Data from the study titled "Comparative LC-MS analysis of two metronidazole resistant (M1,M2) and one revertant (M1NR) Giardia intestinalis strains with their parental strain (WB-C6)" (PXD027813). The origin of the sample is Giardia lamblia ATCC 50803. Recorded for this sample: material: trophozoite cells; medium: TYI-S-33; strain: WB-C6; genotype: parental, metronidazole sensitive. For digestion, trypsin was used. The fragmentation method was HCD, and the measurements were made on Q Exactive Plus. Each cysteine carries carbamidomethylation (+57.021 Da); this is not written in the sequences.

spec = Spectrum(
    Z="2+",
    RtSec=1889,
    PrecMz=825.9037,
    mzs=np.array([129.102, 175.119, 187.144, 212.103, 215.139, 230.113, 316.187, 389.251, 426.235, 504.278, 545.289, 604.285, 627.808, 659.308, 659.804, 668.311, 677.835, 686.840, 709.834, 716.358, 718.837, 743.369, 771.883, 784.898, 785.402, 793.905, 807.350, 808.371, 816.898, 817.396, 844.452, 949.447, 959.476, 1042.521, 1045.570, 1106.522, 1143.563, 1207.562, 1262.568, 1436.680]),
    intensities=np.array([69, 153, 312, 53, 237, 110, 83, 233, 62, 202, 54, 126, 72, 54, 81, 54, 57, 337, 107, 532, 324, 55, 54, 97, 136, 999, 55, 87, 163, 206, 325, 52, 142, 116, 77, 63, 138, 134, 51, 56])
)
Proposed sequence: TLTQTM(+15.99)DKPDDLTR (confidence 99%)
Formula: C67H115N19O27S
Theoretical neutral mass: 1649.7931 Da
Backbone bonds with an ion: 10 of 13
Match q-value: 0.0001
Stretches of unproven order: T1-L2, P9-D10, L12-T13
Matched peaks: 175.119: y1; 187.144: a2; 212.103: internal TQ-H2O; 215.139: b2; 230.113: internal TQ; 316.187: b3; 389.251: y3; 426.235: b4-H2O; 504.278: y4; 545.289: b5; 604.285: y10^2+; 659.308: y11-H2O^2+; 659.804: y11-NH3^2+; 668.311: y11^2+; 686.840: y12-CH4SO^2+; 709.834: y12-H2O^2+; 716.358: y6; 718.837: y12^2+; 793.905: prec-CH4SO^2+; 807.350: b7; 816.898: prec-H2O^2+; 817.396: prec-NH3^2+; 844.452: y7; 959.476: y8; 1042.521: y9-CH4SO; 1106.522: y9; 1143.563: y10-CH4SO; 1207.562: y10; 1262.568: b11; 1436.680: y12